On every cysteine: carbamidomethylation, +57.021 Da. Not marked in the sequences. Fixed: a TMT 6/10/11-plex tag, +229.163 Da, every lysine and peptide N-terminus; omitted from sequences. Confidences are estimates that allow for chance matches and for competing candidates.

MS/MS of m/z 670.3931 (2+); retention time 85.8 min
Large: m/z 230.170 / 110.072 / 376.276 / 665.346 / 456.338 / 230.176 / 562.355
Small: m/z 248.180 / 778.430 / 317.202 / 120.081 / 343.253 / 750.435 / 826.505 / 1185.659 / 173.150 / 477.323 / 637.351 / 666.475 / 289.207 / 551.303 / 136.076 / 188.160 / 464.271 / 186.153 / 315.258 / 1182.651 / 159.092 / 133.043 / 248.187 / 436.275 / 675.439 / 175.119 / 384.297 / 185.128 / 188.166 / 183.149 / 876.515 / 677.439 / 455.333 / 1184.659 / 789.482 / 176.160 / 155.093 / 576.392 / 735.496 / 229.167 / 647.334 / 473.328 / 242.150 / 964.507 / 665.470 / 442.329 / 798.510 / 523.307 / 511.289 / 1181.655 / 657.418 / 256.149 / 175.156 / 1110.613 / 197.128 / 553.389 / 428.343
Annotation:
376.276: y1
562.355: y2
675.439: y3
789.482: y4
876.515: y5
317.202: b1
464.271: b2
551.303: b3
665.346: b4
778.430: b5
964.507: b6
647.334: b4-H2O
289.207: a1
436.275: a2
523.307: a3
637.351: a4
750.435: a5
120.081: imm. F
159.092: imm. W
230.170: intact tag
Best match: SFSNLWK - 0.99
Elemental formula: C58[13C]8H100N12[15N]2O15
Monoisotopic mass: 1338.7702 Da
Error: +1.1 ppm
Share of listed intensity explained: 46%
Bonds covered: 6 of 6
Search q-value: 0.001
Protein match: Zinc finger protein 574 (ZNF574, Q6ZN55)

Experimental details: The sample was prepared from Homo sapiens. Conditions of this sample: run type: fraction series; material: cells; fraction: 8. The proteins were cleaved with trypsin. Instrument used: Q Exactive HF. Fragmentation used: HCD.